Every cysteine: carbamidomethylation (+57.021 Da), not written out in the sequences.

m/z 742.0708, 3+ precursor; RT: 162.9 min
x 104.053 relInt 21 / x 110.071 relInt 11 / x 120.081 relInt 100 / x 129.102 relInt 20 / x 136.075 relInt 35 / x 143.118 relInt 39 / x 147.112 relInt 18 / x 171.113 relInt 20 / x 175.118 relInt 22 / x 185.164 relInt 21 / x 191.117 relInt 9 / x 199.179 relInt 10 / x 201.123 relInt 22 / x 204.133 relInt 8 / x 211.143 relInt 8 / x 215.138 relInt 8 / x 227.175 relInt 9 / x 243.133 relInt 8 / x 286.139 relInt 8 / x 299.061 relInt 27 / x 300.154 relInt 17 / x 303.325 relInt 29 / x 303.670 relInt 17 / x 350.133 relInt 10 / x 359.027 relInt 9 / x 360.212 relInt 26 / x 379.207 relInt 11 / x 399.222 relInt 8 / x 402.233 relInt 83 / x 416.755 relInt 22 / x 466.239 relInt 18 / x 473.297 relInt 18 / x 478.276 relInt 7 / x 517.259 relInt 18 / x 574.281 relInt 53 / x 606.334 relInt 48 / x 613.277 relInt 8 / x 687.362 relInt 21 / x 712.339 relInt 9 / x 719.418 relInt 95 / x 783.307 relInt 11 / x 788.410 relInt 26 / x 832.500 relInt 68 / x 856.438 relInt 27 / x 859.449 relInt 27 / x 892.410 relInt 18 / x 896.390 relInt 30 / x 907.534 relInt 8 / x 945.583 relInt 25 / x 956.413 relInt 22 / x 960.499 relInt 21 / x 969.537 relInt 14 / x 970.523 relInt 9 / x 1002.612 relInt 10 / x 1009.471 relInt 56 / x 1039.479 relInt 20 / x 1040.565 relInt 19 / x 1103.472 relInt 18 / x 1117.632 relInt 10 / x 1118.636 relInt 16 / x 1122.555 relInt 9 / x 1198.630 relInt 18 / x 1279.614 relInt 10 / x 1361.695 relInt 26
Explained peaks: 110.071 (Imm-H); 120.081 (Imm-F); 129.102 (y1-H2O); 143.118 (IG-CO internal); 147.112 (y1); 171.113 (IG internal); 199.179 (LL-CO internal); 204.133 (y2); 215.138 (TI internal); 227.175 (LL internal); 286.139 (IGD internal); 303.670 (b6++); 360.212 (b7++); 379.207 (b4); 399.222 (LIGD internal); 402.233 (y4); 416.755 (b8++); 473.297 (b9++); 478.276 (b5); 517.259 (y5); 574.281 (y6); 606.334 (b6); 687.362 (y7); 719.418 (b7); 788.410 (y8); 832.500 (b8); 859.449 (y9); 945.583 (b9); 960.499 (y10); 1002.612 (b10); 1117.632 (b11); 1279.614 (y13)
Potential peptides:
#1 HGAIVQLLIGDFTATIGDPTGK, 99%
Elemental formula: C100H162N26O31 | Calculated mass: 2223.1899 Da | Matched intensity: 60% | Cleavages seen: 17 of 21 | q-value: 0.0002 | Measured neutral mass: 2223.191 Da

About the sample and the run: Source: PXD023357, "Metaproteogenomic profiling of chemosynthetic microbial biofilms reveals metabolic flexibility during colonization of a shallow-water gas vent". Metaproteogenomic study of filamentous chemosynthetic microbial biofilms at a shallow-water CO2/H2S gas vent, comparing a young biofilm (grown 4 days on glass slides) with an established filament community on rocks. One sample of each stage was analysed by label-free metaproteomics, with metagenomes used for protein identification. Sample details: organism: microbial mat metagenome (Epsilon- and Gammaproteobacteria); material: filamentous microbial biofilm; setting: shallow-water marine gas vent, about 3 m depth; extract: total protein, Laemmli buffer and urea, in-gel trypsin digest; method: label-free nanoLC-MS/MS, C18, Q Exactive HF, data-dependent acquisition. Digestion was done with trypsin.